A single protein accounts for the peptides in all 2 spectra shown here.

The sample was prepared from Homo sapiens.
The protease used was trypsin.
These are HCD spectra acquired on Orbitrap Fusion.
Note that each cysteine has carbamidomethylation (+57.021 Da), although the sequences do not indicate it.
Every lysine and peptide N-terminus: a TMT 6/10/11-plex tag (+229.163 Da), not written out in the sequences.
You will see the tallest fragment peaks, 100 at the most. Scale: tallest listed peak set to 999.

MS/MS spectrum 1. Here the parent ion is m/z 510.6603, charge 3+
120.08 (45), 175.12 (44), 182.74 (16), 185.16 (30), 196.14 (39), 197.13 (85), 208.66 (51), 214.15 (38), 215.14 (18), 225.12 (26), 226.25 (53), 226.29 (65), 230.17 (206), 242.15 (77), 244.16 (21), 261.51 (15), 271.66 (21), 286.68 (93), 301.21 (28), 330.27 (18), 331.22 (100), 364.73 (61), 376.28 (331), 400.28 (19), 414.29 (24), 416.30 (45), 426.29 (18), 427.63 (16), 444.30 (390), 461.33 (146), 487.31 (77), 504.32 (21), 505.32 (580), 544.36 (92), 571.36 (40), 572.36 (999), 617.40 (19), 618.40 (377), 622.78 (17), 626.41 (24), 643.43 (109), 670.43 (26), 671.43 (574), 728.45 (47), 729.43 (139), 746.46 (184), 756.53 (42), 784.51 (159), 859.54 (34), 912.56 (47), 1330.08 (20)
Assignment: TIQVLQIEK
How sure: 0.99
Also possible: none in contention
Peak identities: internal IQ-CO at 214.15 | whole tag at 230.17 | internal IQ at 242.15 | y2-H2O++ at 244.16 | b1 at 331.22 | y4-H2O++ at 364.73 | y1 at 376.28 | a2 at 416.30 | b2-H2O at 426.29 | b2 at 444.30 | y2-H2O at 487.31 | y2 at 505.32 | a3 at 544.36 | b3 at 572.36 | y3 at 618.40 | a4 at 643.43 | b4 at 671.43 | y4-H2O at 728.45 | y4-NH3 at 729.43 | y4 at 746.46 | b5 at 784.51 | y5 at 859.54

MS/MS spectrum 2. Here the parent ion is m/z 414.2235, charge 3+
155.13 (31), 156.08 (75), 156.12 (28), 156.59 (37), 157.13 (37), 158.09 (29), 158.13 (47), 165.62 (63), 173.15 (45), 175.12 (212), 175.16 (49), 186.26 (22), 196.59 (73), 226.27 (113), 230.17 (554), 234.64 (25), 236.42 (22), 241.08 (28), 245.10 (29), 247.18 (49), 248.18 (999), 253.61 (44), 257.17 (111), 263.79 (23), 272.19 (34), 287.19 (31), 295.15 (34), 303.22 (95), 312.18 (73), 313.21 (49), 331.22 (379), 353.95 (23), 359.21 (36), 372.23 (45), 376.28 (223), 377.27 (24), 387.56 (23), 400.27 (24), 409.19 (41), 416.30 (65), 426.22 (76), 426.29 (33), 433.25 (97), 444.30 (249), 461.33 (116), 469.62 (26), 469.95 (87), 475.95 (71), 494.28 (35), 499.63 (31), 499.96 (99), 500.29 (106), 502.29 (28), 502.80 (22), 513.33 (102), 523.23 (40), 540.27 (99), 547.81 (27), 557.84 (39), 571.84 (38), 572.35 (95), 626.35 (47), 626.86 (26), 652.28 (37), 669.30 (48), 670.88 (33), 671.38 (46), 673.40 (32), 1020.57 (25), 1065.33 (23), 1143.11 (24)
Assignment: TLQENNHR
How sure: 0.99
Also possible: none in contention
Peak identities: y2++ at 156.59 | y1-NH3 at 158.09 | y1 at 175.12 | whole tag at 230.17 | y2-NH3 at 295.15 | a1 at 303.22 | y2 at 312.18 | b1 at 331.22 | y3-NH3 at 409.19 | a2 at 416.30 | y3 at 426.22 | b2-H2O at 426.29 | b2 at 444.30 | y4-NH3 at 523.23 | y4 at 540.27 | y5-NH3 at 652.28 | y5 at 669.30

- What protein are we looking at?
  Thyroid receptor-interacting protein 11 (TRIP11, Q15643).